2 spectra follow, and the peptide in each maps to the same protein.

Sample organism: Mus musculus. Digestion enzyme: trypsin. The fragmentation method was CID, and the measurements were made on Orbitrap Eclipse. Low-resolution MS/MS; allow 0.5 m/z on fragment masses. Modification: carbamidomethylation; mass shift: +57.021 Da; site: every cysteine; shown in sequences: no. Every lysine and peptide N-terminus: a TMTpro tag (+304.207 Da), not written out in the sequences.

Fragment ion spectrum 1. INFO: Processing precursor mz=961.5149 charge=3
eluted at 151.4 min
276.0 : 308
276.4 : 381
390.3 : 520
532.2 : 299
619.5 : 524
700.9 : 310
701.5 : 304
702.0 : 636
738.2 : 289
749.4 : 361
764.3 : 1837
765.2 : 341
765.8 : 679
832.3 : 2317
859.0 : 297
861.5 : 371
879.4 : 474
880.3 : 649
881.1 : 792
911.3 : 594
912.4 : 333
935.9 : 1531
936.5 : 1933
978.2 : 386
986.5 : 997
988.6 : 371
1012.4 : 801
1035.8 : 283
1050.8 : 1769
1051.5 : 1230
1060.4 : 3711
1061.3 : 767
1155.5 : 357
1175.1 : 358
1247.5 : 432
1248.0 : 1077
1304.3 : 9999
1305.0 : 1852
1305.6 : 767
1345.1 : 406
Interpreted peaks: 276.0 y2 +PC, 764.3 y6, 911.3 y7 +F, 1012.4 y8 +T, 619.5 b6^2, 700.9 b7^2 +Y, 749.4 b8^2 +P, 936.5 b11^2 +FLL, 986.5 b12^2 +T, 1060.4 b13^2 +F, 1248.0 b16^2 +PDY, 1304.3 b17^2 +L, 1051.5 b13-H2O^2 or b13-NH3^2, 765.2 y6 iso1, 912.4 y7 iso1
Ranked matches:
#1 KLGDNTYPFLLTFPDYLPC, 0.99

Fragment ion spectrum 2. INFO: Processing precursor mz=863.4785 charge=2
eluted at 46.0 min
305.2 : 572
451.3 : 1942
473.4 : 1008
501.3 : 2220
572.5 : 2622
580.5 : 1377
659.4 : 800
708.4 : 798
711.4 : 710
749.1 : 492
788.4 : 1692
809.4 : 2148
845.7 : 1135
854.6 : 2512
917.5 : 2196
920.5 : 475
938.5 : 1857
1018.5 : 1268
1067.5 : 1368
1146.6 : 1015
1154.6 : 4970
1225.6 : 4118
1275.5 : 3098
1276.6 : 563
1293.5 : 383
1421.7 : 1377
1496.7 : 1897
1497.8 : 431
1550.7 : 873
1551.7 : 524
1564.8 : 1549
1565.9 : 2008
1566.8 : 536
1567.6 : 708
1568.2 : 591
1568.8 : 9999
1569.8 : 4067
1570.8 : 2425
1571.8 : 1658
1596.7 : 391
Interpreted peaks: 451.3 y1 +K, 580.5 y2 +E, 708.4 y3 +Q, 809.4 y4 +T, 938.5 y5 +E, 1067.5 y6 +E, 1154.6 y7 +S, 1225.6 y8 +A, 501.3 b2 +PV, 572.5 b3 +A, 659.4 b4 +S, 788.4 b5 +E, 917.5 b6 +E, 1018.5 b7 +T, 1146.6 b8 +Q, 1275.5 b9 +E, 920.5 y5-H2O, 473.4 a2, 854.6 precursor-H2O^2, 1276.6 b9 iso1
Ranked matches:
#1 PVASEETQEK, 0.99

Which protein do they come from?
S-arrestin (Sag, P20443).

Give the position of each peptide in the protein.
KLGDNTYPFLLTFPDYLPC (111-129), PVASEETQEK (259-268).

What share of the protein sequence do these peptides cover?
They account for 29 of the protein's 403 residues (7%).